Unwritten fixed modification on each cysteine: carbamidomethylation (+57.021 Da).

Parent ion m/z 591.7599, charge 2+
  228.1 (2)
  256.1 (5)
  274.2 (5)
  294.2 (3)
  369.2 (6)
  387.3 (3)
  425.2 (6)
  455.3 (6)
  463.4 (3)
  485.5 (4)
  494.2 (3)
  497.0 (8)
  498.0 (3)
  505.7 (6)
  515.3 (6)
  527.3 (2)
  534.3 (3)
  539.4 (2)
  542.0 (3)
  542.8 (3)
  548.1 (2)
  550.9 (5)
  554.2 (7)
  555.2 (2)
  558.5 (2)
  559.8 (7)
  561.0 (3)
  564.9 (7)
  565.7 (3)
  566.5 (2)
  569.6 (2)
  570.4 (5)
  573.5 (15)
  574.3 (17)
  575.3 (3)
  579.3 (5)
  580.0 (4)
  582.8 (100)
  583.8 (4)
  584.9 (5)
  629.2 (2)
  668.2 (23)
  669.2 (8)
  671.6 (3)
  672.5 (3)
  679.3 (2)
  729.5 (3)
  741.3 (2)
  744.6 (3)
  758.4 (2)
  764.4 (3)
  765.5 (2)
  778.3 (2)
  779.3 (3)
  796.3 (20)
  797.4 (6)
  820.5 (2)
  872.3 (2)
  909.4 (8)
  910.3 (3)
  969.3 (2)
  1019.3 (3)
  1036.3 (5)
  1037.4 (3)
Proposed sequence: DGTLQNEMM(ox)K, good, 90% or DGTLQNEM(ox)MK, speculative, 5%
Modified residues: oxidation on M9; Chemical formula: C46H79N13O19S2; Monoisotopic mass: 1181.5057 Da; Precursor mass error: -0.3 ppm; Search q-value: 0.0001; Taxon: Magallana gigas; Stretches of unproven order: D1-G2
Matched peaks (top candidate): y2 at 294.2; y3 at 425.2; y4 at 554.2; y5 at 668.2; y6 at 796.3; y7 at 909.4; y8^2 at 505.7; b3 at 274.2; b4 at 387.3; b5 at 515.3; b6 at 629.2; b7 at 758.4; b9 at 1036.3; y6-H2O at 778.3; y6-NH3 at 779.3; y8-H2O^2 at 497.0; b3-H2O at 256.1; b4-H2O at 369.2; b7-NH3 at 741.3; b8-NH3 at 872.3; b9-NH3 at 1019.3; precursor-H2O^2 at 582.8; y4 iso1 at 555.2; y5 iso1 at 669.2; y6 iso1 at 797.4; y7 iso1 at 910.3; b9 iso1 at 1037.4

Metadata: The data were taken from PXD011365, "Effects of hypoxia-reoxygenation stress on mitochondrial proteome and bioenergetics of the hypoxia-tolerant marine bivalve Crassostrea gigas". The origin of the sample is Magallana gigas. Sample details: material: gill mitochondria; extract: phosphoprotein-enriched mitochondrial proteins. The proteins had been digested by trypsin. MS2 resolution: low (0.5 m/z tolerance).